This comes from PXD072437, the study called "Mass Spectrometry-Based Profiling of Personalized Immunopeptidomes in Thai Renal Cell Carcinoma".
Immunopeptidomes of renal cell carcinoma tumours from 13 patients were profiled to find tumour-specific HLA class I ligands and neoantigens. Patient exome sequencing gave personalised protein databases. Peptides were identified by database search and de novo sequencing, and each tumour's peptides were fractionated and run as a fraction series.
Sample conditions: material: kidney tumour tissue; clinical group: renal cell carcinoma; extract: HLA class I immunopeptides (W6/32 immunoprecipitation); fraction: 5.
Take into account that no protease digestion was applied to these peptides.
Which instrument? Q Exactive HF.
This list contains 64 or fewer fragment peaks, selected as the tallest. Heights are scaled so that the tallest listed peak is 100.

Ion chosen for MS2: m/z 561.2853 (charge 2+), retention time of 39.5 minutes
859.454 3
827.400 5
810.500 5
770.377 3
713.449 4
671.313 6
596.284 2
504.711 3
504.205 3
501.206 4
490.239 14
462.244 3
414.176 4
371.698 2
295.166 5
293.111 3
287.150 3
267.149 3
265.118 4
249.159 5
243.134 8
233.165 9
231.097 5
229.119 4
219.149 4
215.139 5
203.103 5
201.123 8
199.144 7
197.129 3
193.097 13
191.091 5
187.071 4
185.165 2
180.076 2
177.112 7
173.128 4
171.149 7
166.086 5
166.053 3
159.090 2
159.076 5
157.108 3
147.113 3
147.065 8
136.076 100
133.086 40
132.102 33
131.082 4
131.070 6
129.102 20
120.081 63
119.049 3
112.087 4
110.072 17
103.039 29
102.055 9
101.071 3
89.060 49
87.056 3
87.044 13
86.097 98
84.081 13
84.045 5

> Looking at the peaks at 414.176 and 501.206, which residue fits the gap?
Gap 87.030: serine (S), residue mass 87.032.

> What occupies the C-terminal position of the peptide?
Leucine or isoleucine, i.e. L/I.

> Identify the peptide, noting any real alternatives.
1. FEHSLGVGYL (99%)

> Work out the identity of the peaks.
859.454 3 ?
827.400 5 b8
810.500 5 ?
770.377 3 b7
713.449 4 ?
671.313 6 b6
596.284 2 b5-H2O
504.711 3 ?
504.205 3 ?
501.206 4 b4
490.239 14 ?
462.244 3 ?
414.176 4 b3
371.698 2 ?
295.166 5 y2
293.111 3 ?
287.150 3 ?
267.149 3 ?
265.118 4 ?
249.159 5 ?
243.134 8 ?
233.165 9 ?
231.097 5 ?
229.119 4 ?
219.149 4 ?
215.139 5 ?
203.103 5 ?
201.123 8 internal SL
199.144 7 ?
197.129 3 ?
193.097 13 ?
191.091 5 ?
187.071 4 ?
185.165 2 ?
180.076 2 ?
177.112 7 ?
173.128 4 internal SL-CO
171.149 7 ?
166.086 5 ?
166.053 3 ?
159.090 2 ?
159.076 5 ?
157.108 3 ?
147.113 3 ?
147.065 8 ?
136.076 100 imm Y
133.086 40 ?
132.102 33 y1
131.082 4 ?
131.070 6 ?
129.102 20 ?
120.081 63 imm F
119.049 3 ?
112.087 4 ?
110.072 17 imm H
103.039 29 ?
102.055 9 imm E
101.071 3 ?
89.060 49 ?
87.056 3 ?
87.044 13 ?
86.097 98 imm L/I
84.081 13 ?
84.045 5 imm E-H2O

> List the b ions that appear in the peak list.
b3, b4, b6, b7 and b8.

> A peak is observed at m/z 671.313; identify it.
The peak at m/z 671.313 belongs to b6, i.e. the first 6 residues (FEHSLG), charge 1+.

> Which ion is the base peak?
Assignment for m/z 136.076: imm Y, i.e. the immonium ion of tyrosine.